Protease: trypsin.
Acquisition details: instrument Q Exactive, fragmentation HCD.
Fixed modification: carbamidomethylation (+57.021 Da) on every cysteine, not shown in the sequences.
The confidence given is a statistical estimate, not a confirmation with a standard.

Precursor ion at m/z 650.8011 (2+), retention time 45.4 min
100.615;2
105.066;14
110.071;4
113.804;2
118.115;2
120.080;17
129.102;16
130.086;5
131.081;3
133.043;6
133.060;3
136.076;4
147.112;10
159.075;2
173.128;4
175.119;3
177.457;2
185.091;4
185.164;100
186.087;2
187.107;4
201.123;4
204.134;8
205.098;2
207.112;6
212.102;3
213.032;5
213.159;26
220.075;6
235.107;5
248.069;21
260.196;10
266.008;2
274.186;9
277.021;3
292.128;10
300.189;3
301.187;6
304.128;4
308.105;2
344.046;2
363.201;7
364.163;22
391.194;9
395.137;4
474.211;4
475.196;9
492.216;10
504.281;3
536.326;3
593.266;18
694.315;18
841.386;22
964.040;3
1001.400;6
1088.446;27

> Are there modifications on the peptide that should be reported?
None.

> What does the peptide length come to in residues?
Residue count: 11.

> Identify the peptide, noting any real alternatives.
VISCFTTQCGK
ID confidence: 0.99

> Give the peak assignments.
m/z 185.164: a2
m/z 1088.446: y9
m/z 213.159: b2
m/z 841.386: y7
m/z 364.163: y3
m/z 248.069: int. SC
m/z 694.315: y6
m/z 593.266: y5
m/z 120.080: Imm-F
m/z 129.102: y1-H2O
m/z 147.112: y1
m/z 492.216: y4
m/z 475.196: y4-NH3
m/z 204.134: y2
m/z 1001.400: y8
m/z 220.075: int. SC-CO
m/z 133.043: Imm-C(cam)
m/z 130.086: y1-NH3
m/z 173.128: int. IS-CO
m/z 395.137: int. SCF
m/z 187.107: y2-NH3
m/z 201.123: int. IS
m/z 474.211: y4-H2O
m/z 300.189: b3
m/z 308.105: int. CF

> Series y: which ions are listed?
y1, y2, y3, y4, y5, y6, y7, y8 and y9.

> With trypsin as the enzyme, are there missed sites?
Missed cleavages: none.